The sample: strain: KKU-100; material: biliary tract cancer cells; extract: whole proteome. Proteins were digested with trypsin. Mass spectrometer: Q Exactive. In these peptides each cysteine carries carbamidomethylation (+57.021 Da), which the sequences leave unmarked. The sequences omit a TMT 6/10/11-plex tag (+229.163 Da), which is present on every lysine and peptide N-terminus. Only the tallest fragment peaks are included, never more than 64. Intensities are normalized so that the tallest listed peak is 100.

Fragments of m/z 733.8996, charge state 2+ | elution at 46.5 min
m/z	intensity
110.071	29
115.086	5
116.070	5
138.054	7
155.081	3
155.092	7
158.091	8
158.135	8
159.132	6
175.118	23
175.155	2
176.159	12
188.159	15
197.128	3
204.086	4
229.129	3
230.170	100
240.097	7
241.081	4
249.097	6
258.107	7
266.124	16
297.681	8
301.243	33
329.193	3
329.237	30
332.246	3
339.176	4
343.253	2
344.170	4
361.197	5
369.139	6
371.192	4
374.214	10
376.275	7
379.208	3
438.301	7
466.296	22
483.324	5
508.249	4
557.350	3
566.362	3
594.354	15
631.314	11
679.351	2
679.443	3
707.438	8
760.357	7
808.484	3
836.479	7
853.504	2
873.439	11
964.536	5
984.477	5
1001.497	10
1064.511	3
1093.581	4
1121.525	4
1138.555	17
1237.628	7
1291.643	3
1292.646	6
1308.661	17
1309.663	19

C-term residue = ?
R (arginine).

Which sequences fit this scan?
#1 VHQLEQEQAR - 0.99

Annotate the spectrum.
{"230.170": "cleaved tag", "301.243": "a1", "329.237": "b1", "110.071": "Imm-H", "175.118": "y1", "466.296": "b2", "1138.555": "y9", "266.124": "internal-HQ", "594.354": "b3", "631.314": "y5", "873.439": "y7", "374.214": "y3", "1001.497": "y8", "158.091": "y1-NH3", "707.438": "b4", "258.107": "internal-EQ", "836.479": "b5", "760.357": "y6", "438.301": "a2", "240.097": "internal-EQ-H2O", "964.536": "b6", "984.477": "y8-NH3", "1093.581": "b7", "371.192": "internal-QLE", "508.249": "internal-HQLE", "1121.525": "y9-NH3", "379.208": "internal-HQL", "566.362": "a3", "679.443": "a4", "229.129": "y2-NH3", "808.484": "a5"}

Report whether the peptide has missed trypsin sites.
None.

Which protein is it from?
BSD domain-containing protein 1 (BSDC1, Q9NW68), residues 194 to 203.

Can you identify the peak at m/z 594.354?
At m/z 594.354 the ion is b3, which denotes the first 3 residues (VHQ), charge 1+.

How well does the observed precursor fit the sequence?
Error in ppm: +0.4 (calculated m/z 733.8993).